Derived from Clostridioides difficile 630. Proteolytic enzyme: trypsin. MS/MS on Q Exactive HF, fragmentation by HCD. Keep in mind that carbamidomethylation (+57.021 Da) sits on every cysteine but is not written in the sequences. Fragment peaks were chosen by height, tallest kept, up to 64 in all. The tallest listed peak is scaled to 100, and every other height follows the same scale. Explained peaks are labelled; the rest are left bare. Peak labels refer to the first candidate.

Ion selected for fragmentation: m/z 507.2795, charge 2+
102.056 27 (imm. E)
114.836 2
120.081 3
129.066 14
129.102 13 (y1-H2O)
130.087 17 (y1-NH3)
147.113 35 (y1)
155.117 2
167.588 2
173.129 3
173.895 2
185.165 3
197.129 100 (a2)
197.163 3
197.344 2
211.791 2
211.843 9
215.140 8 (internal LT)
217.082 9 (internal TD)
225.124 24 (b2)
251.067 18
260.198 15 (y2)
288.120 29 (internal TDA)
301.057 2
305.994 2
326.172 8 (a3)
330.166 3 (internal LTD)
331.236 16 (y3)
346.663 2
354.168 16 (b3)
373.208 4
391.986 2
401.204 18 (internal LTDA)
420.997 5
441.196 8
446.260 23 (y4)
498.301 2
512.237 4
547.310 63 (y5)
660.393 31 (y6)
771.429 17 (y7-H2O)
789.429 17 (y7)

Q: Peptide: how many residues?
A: The peptide is 9 residues long.

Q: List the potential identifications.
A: (pyro)-QIELTDAIK, firm